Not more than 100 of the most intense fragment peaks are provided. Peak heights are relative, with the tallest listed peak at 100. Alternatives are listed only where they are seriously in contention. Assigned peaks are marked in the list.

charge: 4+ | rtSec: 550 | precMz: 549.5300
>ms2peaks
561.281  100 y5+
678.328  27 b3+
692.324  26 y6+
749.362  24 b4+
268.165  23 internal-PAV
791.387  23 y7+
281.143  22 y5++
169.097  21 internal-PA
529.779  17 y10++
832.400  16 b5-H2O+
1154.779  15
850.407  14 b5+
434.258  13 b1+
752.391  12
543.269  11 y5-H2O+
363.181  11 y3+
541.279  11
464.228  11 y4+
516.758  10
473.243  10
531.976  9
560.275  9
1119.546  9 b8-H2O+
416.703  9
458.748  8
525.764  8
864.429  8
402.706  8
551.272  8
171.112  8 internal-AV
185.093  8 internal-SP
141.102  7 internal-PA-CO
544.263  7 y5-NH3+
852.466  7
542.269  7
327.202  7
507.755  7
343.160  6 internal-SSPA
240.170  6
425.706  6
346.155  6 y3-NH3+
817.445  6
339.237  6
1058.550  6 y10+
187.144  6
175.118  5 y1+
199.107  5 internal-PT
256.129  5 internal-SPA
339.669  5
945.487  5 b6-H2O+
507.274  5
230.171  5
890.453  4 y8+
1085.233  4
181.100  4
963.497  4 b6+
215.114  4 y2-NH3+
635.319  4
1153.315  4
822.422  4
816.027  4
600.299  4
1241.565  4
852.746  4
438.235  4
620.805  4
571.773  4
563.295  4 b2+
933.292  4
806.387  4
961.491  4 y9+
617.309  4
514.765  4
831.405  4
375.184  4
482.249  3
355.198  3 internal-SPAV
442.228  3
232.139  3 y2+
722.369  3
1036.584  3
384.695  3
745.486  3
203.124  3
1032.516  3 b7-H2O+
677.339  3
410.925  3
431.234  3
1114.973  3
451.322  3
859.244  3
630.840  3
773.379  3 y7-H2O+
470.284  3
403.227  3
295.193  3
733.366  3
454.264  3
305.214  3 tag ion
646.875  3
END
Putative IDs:
  [TMTpro]-EEDATLSSPAVVMPTMGR (confidence 99%)
Modifications: a TMTpro tag on the N-terminus
Chemical formula: C86[13C]7H156N22[15N]2O32S2
Calculated monoisotopic mass: 2194.0934 Da
Cleavages seen: 16 of 17
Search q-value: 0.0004
Protein's organism: Homo sapiens

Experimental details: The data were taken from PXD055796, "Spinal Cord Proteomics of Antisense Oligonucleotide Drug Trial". Source species: Homo sapiens. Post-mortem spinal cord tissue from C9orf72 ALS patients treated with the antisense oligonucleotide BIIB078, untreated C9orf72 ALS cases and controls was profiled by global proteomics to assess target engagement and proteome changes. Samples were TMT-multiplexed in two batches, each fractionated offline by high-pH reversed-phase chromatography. Sample details: run type: fraction series; material: spinal cord tissue; extract: high-pH reversed-phase peptide fraction; fraction: 60. The peptides result from digestion with trypsin. The mass spectrometer used was Orbitrap Astral, with HCD as the fragmentation method.